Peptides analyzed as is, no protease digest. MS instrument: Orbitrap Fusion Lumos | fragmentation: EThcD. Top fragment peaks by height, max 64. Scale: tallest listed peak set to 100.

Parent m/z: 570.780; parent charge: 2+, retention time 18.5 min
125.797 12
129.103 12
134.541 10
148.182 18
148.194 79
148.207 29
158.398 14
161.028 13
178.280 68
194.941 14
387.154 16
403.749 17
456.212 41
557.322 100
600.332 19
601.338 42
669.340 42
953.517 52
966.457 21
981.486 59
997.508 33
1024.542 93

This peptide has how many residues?
It contains 11 residues.

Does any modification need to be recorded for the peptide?
Yes. To report: acetylation on the N-terminus.

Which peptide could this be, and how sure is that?
(ac)-TTPNKTPPGAD [99%]

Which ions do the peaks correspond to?
z10: 981.49
c9: 953.52
c5: 601.34
z7: 669.34
b4: 456.21
y10: 997.51
c5-H: 600.33

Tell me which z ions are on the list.
z7 and z10.